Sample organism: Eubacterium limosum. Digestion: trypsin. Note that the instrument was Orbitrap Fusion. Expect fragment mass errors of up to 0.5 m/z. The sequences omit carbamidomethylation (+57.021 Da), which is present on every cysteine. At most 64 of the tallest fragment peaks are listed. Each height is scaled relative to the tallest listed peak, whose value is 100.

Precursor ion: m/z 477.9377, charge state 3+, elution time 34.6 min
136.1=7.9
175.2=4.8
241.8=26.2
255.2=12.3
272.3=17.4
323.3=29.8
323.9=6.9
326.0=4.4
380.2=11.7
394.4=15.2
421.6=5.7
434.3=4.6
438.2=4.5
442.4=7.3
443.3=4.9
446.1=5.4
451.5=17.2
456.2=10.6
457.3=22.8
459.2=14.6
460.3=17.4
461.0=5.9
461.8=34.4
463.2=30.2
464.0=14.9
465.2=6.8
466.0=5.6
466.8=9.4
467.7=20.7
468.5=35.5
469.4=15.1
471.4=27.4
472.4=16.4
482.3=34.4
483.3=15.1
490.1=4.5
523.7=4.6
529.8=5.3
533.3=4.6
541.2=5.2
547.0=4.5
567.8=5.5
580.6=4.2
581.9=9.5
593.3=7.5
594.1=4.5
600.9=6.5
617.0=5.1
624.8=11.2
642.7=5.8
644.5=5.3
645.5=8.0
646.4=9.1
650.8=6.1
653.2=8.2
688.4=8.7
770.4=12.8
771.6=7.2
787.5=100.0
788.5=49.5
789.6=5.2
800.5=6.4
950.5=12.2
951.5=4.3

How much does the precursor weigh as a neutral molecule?
(m/z − 1.00728) × 3 = 1430.791 Da.

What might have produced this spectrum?
LALFENVYPIPR
Confidence: 99%

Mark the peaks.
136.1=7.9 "imm. Y"
175.2=4.8 "y1"
241.8=26.2 "y4 2+"
255.2=12.3 "y2-NH3"
272.3=17.4 "y2"
323.3=29.8 "y5 2+"
323.9=6.9 "?"
326.0=4.4 "?"
380.2=11.7 "?"
394.4=15.2 "b7 2+"
421.6=5.7 "?"
434.3=4.6 "?"
438.2=4.5 "?"
442.4=7.3 "?"
443.3=4.9 "?"
446.1=5.4 "?"
451.5=17.2 "?"
456.2=10.6 "?"
457.3=22.8 "?"
459.2=14.6 "?"
460.3=17.4 "?"
461.0=5.9 "?"
461.8=34.4 "?"
463.2=30.2 "?"
464.0=14.9 "?"
465.2=6.8 "?"
466.0=5.6 "?"
466.8=9.4 "b8-H2O 2+"
467.7=20.7 "?"
468.5=35.5 "?"
469.4=15.1 "?"
471.4=27.4 "?"
472.4=16.4 "?"
482.3=34.4 "y4"
483.3=15.1 "y4 isotope"
490.1=4.5 "?"
523.7=4.6 "?"
529.8=5.3 "?"
533.3=4.6 "?"
541.2=5.2 "?"
547.0=4.5 "?"
567.8=5.5 "y9 2+"
580.6=4.2 "?"
581.9=9.5 "?"
593.3=7.5 "?"
594.1=4.5 "?"
600.9=6.5 "?"
617.0=5.1 "?"
624.8=11.2 "y10 2+"
642.7=5.8 "?"
644.5=5.3 "?"
645.5=8.0 "y5"
646.4=9.1 "?"
650.8=6.1 "?"
653.2=8.2 "?"
688.4=8.7 "b6"
770.4=12.8 "?"
771.6=7.2 "?"
787.5=100.0 "b7"
788.5=49.5 "b7 isotope"
789.6=5.2 "?"
800.5=6.4 "?"
950.5=12.2 "b8"
951.5=4.3 "b8 isotope"

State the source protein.
FprA family A-type flavoprotein (B2M23_14785, A0AAC9QWE3), residues 21 to 32; number of other genes with the same peptide: 1.

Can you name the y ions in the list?
y1, y2, y4, y5, y9 and y10.

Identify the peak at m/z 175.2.
It is y1 at m/z 175.2: the last residue (R), charge 1+.